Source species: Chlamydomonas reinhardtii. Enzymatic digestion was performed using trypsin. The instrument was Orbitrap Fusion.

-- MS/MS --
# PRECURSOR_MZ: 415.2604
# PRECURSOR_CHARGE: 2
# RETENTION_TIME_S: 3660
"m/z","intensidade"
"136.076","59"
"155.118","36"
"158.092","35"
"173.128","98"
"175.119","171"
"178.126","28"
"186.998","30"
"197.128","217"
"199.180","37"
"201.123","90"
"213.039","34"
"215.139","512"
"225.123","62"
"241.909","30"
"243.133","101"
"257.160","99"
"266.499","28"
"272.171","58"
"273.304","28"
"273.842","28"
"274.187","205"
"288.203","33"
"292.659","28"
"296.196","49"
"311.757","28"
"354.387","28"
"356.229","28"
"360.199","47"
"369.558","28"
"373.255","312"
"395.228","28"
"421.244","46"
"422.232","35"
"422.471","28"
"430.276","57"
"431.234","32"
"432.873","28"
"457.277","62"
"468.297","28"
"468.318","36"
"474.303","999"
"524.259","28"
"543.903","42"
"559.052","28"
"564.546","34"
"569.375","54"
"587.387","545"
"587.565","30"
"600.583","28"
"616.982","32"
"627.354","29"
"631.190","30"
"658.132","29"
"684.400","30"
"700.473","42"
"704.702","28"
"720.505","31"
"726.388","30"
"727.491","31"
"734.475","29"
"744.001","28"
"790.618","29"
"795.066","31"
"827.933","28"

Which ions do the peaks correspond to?
474.30 y4 | 587.39 y5 | 215.14 a2 | 373.26 y3 | 274.19 y2 | 175.12 y1 | 243.13 b2 | 257.16 y2-NH3 | 173.13 int(TV-CO) | 201.12 int(TV) | 457.28 y4-NH3 | 225.12 b2-H2O | 569.38 y5-H2O | 700.47 y6 | 158.09 y1-NH3 | 356.23 y3-NH3

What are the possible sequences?
ELITVVR 99%

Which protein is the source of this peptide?
Uncharacterized protein (CHLRE_16g661550v5, A0A2K3CTM5), residues 275 to 281.

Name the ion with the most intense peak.
m/z 474.303 is identified as y4, representing the last 4 residues (TVVR), charge 1+.